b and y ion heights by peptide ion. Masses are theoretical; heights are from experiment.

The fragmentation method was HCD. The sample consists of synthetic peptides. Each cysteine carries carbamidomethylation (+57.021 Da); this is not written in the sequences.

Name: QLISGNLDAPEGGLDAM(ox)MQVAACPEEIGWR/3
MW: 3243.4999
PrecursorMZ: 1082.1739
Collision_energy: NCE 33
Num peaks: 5
175.119 27 y1
418.220 43 y3
531.304 29 y4
660.346 16 y5
886.442 100 y7

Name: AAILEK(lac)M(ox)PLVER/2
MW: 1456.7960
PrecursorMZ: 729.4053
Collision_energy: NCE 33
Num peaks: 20
143.081 12 b2
175.119 39 y1
256.166 67 b3
304.162 24 y2
369.250 9 b4
380.705 4 y6^2+
403.230 14 y3
480.763 10 y7^2+
498.292 6 b5
516.314 4 y4
545.284 2 y8^2+
601.826 7 y9^2+
613.367 100 y5
698.408 8 b6
760.402 44 y6
845.444 4 b7
960.518 43 y7
1089.561 60 y8
1202.645 37 y9
1315.729 4 y10

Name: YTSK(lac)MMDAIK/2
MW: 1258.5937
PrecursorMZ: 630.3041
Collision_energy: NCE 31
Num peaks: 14
147.113 99 y1
260.197 100 y2
265.118 22 b2
331.234 40 y3
446.261 18 y4
454.733 2 y7^2+
498.249 6 y8^2+
548.772 7 y9^2+
552.266 4 b4
577.301 15 y5
708.342 40 y6
908.458 16 y7
995.490 27 y8
1096.538 7 y9

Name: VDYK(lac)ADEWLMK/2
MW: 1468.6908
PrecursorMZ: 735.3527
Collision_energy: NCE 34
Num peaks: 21
147.113 20 y1
215.103 22 b2
278.153 33 y2
378.166 4 b3
391.237 19 y3
411.197 4 y6^2+
546.773 8 y8^2+
577.317 21 y4
578.282 2 b4
628.305 5 y9^2+
649.319 1 b5
662.300 2 b10^2+
706.359 18 y5
764.346 1 b6
821.386 28 y6
892.423 100 y7
1079.468 1 b8
1092.539 38 y8
1192.552 1 b9
1255.603 13 y9
1370.630 13 y10

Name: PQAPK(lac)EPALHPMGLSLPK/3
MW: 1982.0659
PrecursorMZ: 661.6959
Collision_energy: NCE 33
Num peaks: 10
147.113 13 y1
226.119 2 b2
244.166 100 y2
297.156 2 b3
357.250 18 y3
685.350 2 b12^2+
713.861 4 b13^2+
723.367 2 b6
770.403 3 b14^2+
813.919 3 b15^2+

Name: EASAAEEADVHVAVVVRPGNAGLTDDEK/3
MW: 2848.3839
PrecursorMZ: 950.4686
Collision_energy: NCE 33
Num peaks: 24
147.113 62 y1
201.087 61 b2
276.155 83 y2
288.119 54 b3
359.156 58 b4
389.185 44 y7^2+
430.193 46 b5
559.236 28 b6
777.362 69 y7
785.415 38 y15^2+
820.934 83 y16^2+
870.468 35 y17^2+
938.997 100 y18^2+
944.482 47 b19^2+
988.532 61 y19^2+
1046.045 41 y20^2+
1081.564 67 y21^2+
1116.517 71 y11
1146.085 41 y22^2+
1209.538 39 b12
1210.606 88 y23^2+
1272.618 46 y12
1470.755 55 y14
1640.860 90 y16

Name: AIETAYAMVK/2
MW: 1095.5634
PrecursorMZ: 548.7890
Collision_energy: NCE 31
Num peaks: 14
147.113 67 y1
185.128 100 b2
246.181 46 y2
314.171 15 b3
377.222 31 y3
392.207 5 y7^2+
415.219 6 b4
448.259 35 y4
611.322 23 y5
682.359 25 y6
720.356 2 b7
783.407 55 y7
851.397 6 b8
912.450 91 y8

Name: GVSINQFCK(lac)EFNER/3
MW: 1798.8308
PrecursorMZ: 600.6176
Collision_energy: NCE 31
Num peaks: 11
157.097 41 b2
175.119 100 y1
244.129 9 b3
304.162 7 y2
357.213 1 b4
418.204 9 y3
471.256 15 b5
565.273 39 y4
599.315 5 b6
694.315 32 y5
894.432 21 y6

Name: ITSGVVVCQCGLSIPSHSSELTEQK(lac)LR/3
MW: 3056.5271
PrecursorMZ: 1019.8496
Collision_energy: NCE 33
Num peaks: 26
175.119 11 y1
215.139 9 b2
288.203 3 y2
359.193 4 b4
458.261 10 b5
488.319 3 y3
557.329 5 b6
616.378 7 y4
656.398 2 b7
700.362 9 y11^2+
743.878 4 y12^2+
745.420 3 y5
792.405 26 y13^2+
846.468 11 y6
848.947 5 y14^2+
959.552 10 y7
977.516 5 y17^2+
1088.595 3 y8
1175.627 12 y9
1262.659 24 y10
1399.718 7 y11
1486.750 6 y12
1583.802 100 y13
1696.886 8 y14
1783.918 11 y15
1954.024 2 y17

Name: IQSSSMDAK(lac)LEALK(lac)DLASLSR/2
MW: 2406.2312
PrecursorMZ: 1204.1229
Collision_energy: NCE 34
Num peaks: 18
175.119 32 y1
242.150 29 b2
262.151 17 y2
329.182 20 b3
375.235 18 y3
462.267 33 y4
533.304 25 y5
646.388 64 y6
761.415 43 y7
961.531 53 y8
1074.615 30 y9
1145.652 68 y10
1274.695 79 y11
1387.779 100 y12
1587.895 41 y13
1658.932 36 y14
1773.959 23 y15
1905.000 12 y16

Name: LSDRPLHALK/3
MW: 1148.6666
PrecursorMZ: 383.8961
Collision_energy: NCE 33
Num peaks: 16
147.113 100 y1
201.123 5 b2
260.197 49 y2
331.234 41 y3
410.227 11 b7^2+
417.769 16 y7^2+
445.746 11 b8^2+
468.293 11 y4
472.251 5 b4
475.283 8 y8^2+
518.799 71 y9^2+
569.304 77 b5
581.377 7 y5
678.430 13 y6
682.388 31 b6
890.484 29 b8

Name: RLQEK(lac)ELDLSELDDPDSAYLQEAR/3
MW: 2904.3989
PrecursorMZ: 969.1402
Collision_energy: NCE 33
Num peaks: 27
175.119 28 y1
246.156 17 y2
375.199 18 y3
398.251 14 b3
428.730 9 b6^2+
503.257 14 y4
527.294 9 b4
542.785 17 b8^2+
575.280 17 y10^2+
616.341 18 y5
727.410 17 b5
779.405 27 y6
850.442 14 y7
856.452 27 b6
937.474 28 y8
968.942 17 y17^2+
969.536 24 b7
1052.501 17 y9
1084.563 69 b8
1149.553 100 y10
1197.647 37 b9
1264.580 33 y11
1284.679 20 b10
1379.607 37 y12
1413.722 32 b11
1492.691 23 y13
1756.860 19 b14

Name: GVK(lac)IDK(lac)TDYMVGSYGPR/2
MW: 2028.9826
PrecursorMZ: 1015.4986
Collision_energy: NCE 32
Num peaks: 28
175.119 4 y1
272.172 4 y2
329.193 21 y3
357.213 100 b3
470.297 9 b4
492.257 4 y4
501.261 1 b8^2+
579.289 6 y5
585.324 3 b5
636.310 39 y6
735.378 14 y7
785.440 5 b6
837.396 1 y14^2+
851.406 1 b14^2+
866.419 11 y8
886.488 1 b7
928.443 1 b16^2+
937.454 1 y15^2+
1001.515 2 b8
1029.482 8 y9
1144.509 14 y10
1164.578 2 b9
1245.557 16 y11
1295.619 1 b10
1394.687 1 b11
1445.673 6 y12
1560.700 15 y13
1673.784 6 y14